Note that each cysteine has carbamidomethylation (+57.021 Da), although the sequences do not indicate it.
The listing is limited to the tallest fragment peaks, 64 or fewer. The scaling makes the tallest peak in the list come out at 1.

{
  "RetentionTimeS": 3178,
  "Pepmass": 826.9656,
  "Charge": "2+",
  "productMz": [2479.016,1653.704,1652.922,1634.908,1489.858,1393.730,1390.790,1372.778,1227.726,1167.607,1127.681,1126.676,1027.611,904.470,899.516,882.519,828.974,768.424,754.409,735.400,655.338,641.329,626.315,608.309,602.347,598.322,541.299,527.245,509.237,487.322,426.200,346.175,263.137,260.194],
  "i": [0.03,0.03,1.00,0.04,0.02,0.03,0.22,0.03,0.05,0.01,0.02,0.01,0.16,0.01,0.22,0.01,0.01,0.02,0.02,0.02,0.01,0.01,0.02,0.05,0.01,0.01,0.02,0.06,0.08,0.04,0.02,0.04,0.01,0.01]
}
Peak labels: y2 at 260.194, b2 at 263.137, b3 at 426.200, y5 at 487.322, b4-18 at 509.237, b4 at 527.245, a5 at 598.322, y6 at 602.347, b5-18 at 608.309, b5 at 626.315, b6 at 754.409, y9 at 899.516, y10 at 1027.611, y11 at 1126.676, y11 iso1 at 1127.681, y12 at 1227.726, y13-18 at 1372.778, y13 at 1390.790, b13 at 1393.730, y14 at 1489.858, precursor at 1652.922
Ranked matches:
* YVYTVKPTVDGGLIK [high, 99%]
Precursor error: -1.1 ppm; Matched intensity: 89%; Bonds covered: 9 of 14; Neutral mass: 1651.917 Da; Order not fixed by the main ion series: P7-V9, G11-L13, I14-K15

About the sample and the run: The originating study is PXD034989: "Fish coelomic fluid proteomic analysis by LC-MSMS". The peptides result from digestion with trypsin. For these measurements the instrument was timsTOF Pro.